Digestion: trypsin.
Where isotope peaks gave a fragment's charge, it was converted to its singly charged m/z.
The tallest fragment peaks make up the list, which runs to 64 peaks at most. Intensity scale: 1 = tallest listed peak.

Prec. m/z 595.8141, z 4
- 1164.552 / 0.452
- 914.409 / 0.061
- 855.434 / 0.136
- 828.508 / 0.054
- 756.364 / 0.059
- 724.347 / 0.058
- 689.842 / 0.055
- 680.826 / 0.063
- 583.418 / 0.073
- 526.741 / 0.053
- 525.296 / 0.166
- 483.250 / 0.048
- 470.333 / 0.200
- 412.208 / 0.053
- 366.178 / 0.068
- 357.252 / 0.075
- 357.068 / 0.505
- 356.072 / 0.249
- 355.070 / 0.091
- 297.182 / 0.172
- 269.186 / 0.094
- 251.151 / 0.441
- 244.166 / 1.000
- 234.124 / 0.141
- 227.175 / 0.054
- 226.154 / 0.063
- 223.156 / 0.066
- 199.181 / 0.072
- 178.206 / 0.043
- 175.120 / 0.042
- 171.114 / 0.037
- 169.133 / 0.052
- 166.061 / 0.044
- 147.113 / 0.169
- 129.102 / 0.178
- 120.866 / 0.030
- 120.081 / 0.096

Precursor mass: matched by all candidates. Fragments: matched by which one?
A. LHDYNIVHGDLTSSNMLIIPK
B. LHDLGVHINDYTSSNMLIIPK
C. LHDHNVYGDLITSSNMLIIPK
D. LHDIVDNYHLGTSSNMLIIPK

Which one? A, LHDYNIVHGDLTSSNMLIIPK.

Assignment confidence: confident
What each peak is: {"129.102": "y1-H2O", "147.113": "y1", "199.181": "internal LI-CO", "223.156": "a2", "226.154": "y2-H2O", "227.175": "internal LI", "244.166": "y2", "251.151": "b2", "357.252": "y3", "366.178": "b3", "470.333": "y4", "583.418": "y5", "680.826": "b12-H2O++", "689.842": "b12++", "724.347": "b13-H2O++", "756.364": "b6", "828.508": "y7", "855.434": "b7", "1164.552": "b10"}